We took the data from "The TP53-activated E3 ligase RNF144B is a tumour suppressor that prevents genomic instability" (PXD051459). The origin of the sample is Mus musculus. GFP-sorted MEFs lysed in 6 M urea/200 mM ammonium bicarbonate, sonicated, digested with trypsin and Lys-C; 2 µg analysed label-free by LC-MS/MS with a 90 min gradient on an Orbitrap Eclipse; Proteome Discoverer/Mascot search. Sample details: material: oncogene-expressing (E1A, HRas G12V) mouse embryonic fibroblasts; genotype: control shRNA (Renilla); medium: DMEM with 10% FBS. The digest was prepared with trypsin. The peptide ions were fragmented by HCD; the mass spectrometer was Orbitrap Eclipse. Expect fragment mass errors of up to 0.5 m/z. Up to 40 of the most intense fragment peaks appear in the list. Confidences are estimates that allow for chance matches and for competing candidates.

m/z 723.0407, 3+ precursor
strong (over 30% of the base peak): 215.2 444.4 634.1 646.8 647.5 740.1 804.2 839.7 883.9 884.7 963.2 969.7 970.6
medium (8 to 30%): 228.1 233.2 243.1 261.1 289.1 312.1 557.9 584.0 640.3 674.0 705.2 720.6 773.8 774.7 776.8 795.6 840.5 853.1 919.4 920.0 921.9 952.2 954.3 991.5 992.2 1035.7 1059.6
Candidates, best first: {"ELSAC[Carbamidomethyl]QPDIRDELPVPSIK": "99%"}
Modifications: carbamidomethylation on C5
Matched intensity: 43%
Cleavages seen: 8 of 18
From protein: Zinc finger FYVE domain-containing protein 16 (Zfyve16, Q80U44)
Location: 610-628
Precursor neutral mass: 2166.100 Da
Residues whose order the peaks leave open: E1-L2, P7-D8, I9-L13, P14-V15, P16-K19
Ion assignments: 215.2 -> a2; 243.1 -> b2; 312.1 -> b3-H2O; 444.4 -> y4; 634.1 -> y11++; 640.3 -> y6; 740.1 -> y13++; 804.2 -> y14++; 883.9 -> y15++; 919.4 -> y16++; 963.2 -> y17++